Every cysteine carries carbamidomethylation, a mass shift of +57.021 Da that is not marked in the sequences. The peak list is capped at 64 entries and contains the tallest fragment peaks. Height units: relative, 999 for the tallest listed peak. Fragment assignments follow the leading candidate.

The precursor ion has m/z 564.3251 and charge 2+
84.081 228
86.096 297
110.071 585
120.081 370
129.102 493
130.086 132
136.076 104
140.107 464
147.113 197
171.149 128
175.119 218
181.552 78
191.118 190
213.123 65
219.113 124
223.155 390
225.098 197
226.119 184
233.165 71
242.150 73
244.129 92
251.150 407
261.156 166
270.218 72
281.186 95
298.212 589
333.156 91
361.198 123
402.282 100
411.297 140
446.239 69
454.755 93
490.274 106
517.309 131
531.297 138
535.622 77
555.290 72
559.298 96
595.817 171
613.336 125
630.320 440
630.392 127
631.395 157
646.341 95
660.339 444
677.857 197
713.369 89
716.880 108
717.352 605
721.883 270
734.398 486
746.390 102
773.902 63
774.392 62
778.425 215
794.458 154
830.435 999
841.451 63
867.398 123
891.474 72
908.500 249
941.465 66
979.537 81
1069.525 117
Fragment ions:
175.119: y1
446.239: y4
630.320: y6
717.352: y7
830.435: y8
298.212: b2
411.297: b3
281.186: b2-NH3
270.218: a2
86.096: immonium L/I
Assignment: LK(prop)LSPSPSSR (fairly high, 90%)
Modified residues: propionylation on K2
Elemental formula: C49H86N14O16
Calculated mass: 1126.6346 Da
Neutral mass: 1126.636 Da

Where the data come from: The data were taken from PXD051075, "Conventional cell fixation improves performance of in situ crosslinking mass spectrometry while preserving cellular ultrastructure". The study covers Escherichia coli and Homo sapiens. Experimental condition: strain: A549; material: cells; treatment: 4% formaldehyde fixation; dose: 1 mM labeling reagent; time: 30 min labeling; medium: Ham's F-12K with 10% FBS. Cleavage enzyme: trypsin. The measurements used Orbitrap Eclipse as the mass spectrometer and HCD for fragmentation.